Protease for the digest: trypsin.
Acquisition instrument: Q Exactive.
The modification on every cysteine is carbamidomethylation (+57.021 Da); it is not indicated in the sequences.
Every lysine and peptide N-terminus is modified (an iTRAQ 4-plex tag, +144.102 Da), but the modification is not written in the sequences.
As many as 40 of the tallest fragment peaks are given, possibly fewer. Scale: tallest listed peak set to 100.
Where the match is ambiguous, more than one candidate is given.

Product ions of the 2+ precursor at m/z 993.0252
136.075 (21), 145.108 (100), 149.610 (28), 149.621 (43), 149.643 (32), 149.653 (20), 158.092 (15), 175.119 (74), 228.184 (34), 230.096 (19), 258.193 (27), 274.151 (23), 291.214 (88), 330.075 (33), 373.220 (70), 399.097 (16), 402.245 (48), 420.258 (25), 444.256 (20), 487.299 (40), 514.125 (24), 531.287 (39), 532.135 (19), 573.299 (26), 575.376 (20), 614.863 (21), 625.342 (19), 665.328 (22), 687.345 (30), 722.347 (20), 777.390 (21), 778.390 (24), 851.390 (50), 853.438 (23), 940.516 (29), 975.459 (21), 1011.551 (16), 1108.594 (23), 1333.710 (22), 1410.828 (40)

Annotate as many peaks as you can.
| m/z | ion |
|---|---|
| 175.119 | y1 +R |
| 487.299 | y4 +QAL |
| 940.516 | y8 |
| 1011.551 | y9 +A |
| 258.193 | b1 +I |
| 373.220 | b2 +D |
| 444.256 | b3 +A |
| 573.299 | b4 +E |
| 687.345 | b5 +N |
| 158.092 | y1-NH3 |
| 145.108 | intact tag |

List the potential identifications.
IDAENLSSAPQLDQALR - high